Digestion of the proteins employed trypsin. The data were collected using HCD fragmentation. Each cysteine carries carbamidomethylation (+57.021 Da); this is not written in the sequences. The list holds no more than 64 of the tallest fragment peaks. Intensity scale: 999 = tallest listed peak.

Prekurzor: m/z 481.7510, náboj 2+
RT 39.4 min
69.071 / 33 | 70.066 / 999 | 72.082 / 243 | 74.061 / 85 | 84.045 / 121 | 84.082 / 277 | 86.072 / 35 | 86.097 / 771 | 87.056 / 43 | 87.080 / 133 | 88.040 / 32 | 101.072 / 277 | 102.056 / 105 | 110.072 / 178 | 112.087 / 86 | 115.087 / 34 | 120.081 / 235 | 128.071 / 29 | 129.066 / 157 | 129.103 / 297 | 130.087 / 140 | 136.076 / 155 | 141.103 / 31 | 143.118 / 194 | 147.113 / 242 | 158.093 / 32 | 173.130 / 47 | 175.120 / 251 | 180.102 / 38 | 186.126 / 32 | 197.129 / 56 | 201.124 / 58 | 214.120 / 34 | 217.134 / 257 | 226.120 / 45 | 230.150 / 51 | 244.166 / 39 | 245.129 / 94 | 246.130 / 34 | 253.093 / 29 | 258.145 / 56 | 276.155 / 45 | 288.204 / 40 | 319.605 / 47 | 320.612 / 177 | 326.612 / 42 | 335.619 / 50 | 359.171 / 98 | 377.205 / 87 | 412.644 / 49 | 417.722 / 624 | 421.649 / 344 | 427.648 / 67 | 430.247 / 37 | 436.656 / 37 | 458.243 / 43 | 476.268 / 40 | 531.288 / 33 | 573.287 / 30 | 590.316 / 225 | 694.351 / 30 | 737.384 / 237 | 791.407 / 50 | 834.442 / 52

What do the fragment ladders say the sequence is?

Precursor record: m/z 481.7510 | charge 2+ | neutral mass 961.487 Da.

y ladder (C-terminus first), start = water + proton (19.018):
y1 147.113: +128.095 = K
y2 276.155: +129.042 = E
y3 377.205: +101.050 = T
y4 476.268: +99.063 = V
y5 590.316: +114.048 = N
y6 737.384: +147.068 = F
y7 834.442: +97.058 = P
From the final y ion to the whole peptide (MH+): 128.05 = perhaps Q, or A + G (order unknown)

b ladder, read from the N-terminal end, beginning with a proton (1.007):
b 129.066: +128.059 = perhaps Q, or A + G (order unknown)
b 226.120: +97.054 = P

Putting the steps together: <128.059>PFNVTEK. This is not a full sequence.

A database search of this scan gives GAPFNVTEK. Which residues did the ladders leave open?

- GA: calculated 128.059, observed 128.059
Its calculated mass is 961.487 Da, and the precursor gives 961.487.

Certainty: high, 99%
Fragment assignments: [(147.113, "y1 +K"), (276.155, "y2 +E"), (377.205, "y3 +T"), (476.268, "y4 +V"), (590.316, "y5 +N"), (737.384, "y6 +F"), (834.442, "y7 +P"), (417.722, "y7^2+"), (129.066, "b2 +GA"), (226.120, "b3 +P"), (129.103, "y1-H2O"), (130.087, "y1-NH3"), (258.145, "y2-H2O"), (573.287, "y5-NH3"), (101.072, "a2"), (173.130, "int VT-CO"), (186.126, "int NV-CO"), (201.124, "int VT"), (214.120, "int NV"), (217.134, "int PF-CO"), (245.129, "int PF"), (359.171, "int PFN"), (458.243, "int PFNV"), (70.066, "Imm-P"), (72.082, "Imm-V"), (74.061, "Imm-T"), (84.045, "Imm-E-H2O"), (84.082, "Imm-K-NH3"), (87.056, "Imm-N"), (102.056, "Imm-E"), (120.081, "Imm-F")]